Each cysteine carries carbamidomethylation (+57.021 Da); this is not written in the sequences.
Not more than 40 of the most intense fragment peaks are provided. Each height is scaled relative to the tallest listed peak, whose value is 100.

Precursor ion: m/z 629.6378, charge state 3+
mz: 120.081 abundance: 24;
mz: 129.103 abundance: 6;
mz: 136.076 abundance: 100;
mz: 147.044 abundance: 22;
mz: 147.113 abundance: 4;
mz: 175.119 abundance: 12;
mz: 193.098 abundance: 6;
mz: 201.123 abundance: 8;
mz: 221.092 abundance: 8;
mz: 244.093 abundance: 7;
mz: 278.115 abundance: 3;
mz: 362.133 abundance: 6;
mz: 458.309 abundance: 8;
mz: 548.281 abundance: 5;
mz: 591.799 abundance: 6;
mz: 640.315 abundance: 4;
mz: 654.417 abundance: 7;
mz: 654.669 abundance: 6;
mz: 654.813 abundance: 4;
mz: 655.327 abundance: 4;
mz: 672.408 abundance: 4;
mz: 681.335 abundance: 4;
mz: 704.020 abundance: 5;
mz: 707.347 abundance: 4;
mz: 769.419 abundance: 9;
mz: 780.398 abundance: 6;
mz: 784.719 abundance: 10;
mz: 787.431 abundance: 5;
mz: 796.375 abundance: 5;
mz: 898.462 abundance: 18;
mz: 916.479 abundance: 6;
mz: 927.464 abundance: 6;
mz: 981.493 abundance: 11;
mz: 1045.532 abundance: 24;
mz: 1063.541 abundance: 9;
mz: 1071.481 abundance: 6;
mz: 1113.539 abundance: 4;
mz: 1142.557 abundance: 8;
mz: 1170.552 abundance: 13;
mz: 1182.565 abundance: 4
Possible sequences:
#1 [-17.0265]-QWLRDNVSEEVANSTR	possible
Neutral mass: 1885.892 Da
Peak annotations: y1 (175.119), y5 (548.281), b6 (796.375)

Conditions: Enzyme: trypsin. The measurements were made on Q Exactive HF.